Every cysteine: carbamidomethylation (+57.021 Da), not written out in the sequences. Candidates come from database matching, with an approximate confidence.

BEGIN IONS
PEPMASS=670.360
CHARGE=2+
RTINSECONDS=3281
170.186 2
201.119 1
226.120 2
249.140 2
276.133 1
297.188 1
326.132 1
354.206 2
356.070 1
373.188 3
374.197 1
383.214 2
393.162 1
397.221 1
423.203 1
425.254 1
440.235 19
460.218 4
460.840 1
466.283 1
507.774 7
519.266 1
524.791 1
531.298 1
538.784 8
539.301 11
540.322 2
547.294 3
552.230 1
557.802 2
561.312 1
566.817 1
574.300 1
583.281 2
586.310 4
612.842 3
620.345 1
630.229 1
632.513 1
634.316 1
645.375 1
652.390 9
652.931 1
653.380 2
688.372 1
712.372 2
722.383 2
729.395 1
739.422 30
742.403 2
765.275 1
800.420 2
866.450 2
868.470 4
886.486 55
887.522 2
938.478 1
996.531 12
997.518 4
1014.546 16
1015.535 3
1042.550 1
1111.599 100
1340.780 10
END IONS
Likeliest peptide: DIPQFSLVGHAR
Posterior probability: 99%
Theoretical neutral mass: 1338.7044 Da | Source protein: Apolipoprotein B-100-like (apoba, A0A8C2EHD3) | Neutral mass: 1338.705 Da | Stretches of unproven order: H10-R12
Fragment annotation:
ion	m/z
int PQ	226.120
int QF	276.133
int PQF	373.188
y3+	383.214
y4-NH3+	423.203
y4+	440.235
int PQFS	460.218
y9++	507.774
b10-H2O++	538.784
y5+	539.301
y10-H2O++	547.294
b11-H2O++	574.300
b5-H2O+	583.281
y11++	612.842
y6+	652.390
y7-NH3+	722.383
y7+	739.422
y8-H2O+	868.470
y8+	886.486
y9-H2O+	996.531
y9-NH3+	997.518
y9+	1014.546
y10+	1111.599

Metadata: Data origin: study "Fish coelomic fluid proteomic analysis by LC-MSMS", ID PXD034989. Peptides were generated by digestion with trypsin. MS used: timsTOF Pro.